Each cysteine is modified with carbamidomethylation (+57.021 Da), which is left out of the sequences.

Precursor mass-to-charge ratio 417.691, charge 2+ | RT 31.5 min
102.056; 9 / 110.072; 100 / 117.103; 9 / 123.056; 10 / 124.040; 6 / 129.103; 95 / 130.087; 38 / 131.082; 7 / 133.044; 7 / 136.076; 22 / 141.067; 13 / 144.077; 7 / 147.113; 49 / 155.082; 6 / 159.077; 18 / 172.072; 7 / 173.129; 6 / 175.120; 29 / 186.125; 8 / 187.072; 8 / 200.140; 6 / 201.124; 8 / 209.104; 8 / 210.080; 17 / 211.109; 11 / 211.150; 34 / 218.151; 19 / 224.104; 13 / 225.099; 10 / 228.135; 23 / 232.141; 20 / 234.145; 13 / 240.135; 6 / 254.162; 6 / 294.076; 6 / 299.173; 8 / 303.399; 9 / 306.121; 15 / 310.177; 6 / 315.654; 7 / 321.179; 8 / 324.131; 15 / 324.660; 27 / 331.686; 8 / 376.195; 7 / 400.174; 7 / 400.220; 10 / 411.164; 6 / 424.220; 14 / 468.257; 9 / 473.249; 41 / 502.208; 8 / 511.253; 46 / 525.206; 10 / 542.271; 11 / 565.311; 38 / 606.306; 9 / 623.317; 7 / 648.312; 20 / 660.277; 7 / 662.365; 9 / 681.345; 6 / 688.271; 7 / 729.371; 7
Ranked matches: {"GEHSGGYK": 0.98}
Modified residues: none
Explained intensity: 50%
Cleavages seen: 5 of 7
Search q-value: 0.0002
Source protein: Levy, isoform A (levy, Q9W1N3)
Species: Drosophila melanogaster
Specificity: one end was not made by the enzyme
Stretches of unproven order: G1-E2
Assignments: 110.072 (imm H) | 129.103 (y1-H2O) | 147.113 (y1) | 511.253 (y5) | 130.087 (y1-NH3) | 324.660 (y6++) | 136.076 (imm Y) | 648.312 (y6) | 159.077 (a2) | 306.121 (b3-H2O) | 324.131 (b3) | 424.220 (y4) | 525.206 (b6) | 102.056 (imm E) | 187.072 (b2) | 315.654 (y6-H2O++) | 688.271 (b7) | 660.277 (a7) | 411.164 (b4) | 310.177 (y2)

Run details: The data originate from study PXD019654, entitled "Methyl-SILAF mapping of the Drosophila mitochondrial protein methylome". Biological source: Drosophila melanogaster. Protein cleavage by trypsin. The data were collected using HCD fragmentation.